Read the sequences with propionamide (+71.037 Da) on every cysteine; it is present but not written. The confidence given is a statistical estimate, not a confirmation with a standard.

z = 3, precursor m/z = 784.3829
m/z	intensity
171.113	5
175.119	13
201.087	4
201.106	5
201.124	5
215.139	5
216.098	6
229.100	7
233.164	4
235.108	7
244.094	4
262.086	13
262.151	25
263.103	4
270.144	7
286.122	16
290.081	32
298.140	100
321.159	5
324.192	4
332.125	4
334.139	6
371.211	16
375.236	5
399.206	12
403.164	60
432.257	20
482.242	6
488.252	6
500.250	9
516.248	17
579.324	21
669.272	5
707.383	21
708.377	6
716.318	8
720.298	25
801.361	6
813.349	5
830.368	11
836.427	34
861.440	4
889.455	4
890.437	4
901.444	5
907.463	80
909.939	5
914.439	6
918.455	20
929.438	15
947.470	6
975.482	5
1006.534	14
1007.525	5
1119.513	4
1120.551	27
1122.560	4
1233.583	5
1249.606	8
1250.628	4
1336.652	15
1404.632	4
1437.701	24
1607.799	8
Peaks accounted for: 907.463 [y8]; 403.164 [b3]; 836.427 [y7]; 290.081 [b2]; 262.151 [y2]; 1437.701 [y13]; 579.324 [y5]; 707.383 [y6]; 432.257 [y4]; 918.455 [y17^2]; 516.248 [b4]; 286.122 [internal PMG]; 1336.652 [y12]; 1006.534 [y9]; 175.119 [y1]; 262.086 [a2]; 399.206 [internal IPMG]; 500.250 [internal PMGIT]; 1249.606 [y11]; 1607.799 [y15]; 229.100 [internal PM]; 216.098 [internal EN-28]; 914.439 [b8]; 488.252 [a4]; 801.361 [b7]; 909.939 [y17-17^2]; 201.106 [internal PM-28]; 215.139 [internal IT]; 375.236 [y3]; 171.113 [internal GI]; 201.124 [internal IS]; 889.455 [y8-18]; 244.094 [internal EN]; 890.437 [y8-17]; 201.087 [internal AE]
Best hit: DCLIPMGITSENVAEQFGISR
Reliability: very strong, 99%
Other possibilities: none
Modified residues: only the fixed ones | Chemical formula: C100H163N27O34S2 | Theoretical neutral mass: 2350.1297 Da | Error: -1.2 ppm | Cleavages seen: 17 of 20 | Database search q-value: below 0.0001 | Source protein: Acetyl-CoA acyltransferase 1 (ACAA1, Q3ZC41) | Order not fixed by the main ion series: D1-C2, P5-M6, E11-N12

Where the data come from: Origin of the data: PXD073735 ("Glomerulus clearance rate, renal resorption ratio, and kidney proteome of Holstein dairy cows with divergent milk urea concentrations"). Organism: Bos taurus. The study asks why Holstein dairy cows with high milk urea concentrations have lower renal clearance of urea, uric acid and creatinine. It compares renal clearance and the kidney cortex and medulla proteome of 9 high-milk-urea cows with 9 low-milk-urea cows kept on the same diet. Sample conditions: strain: German Holstein; material: kidney cortex and medulla; medium: total mixed ration, 15% crude protein. The proteins had been digested by trypsin. Instrument | Q Exactive HF.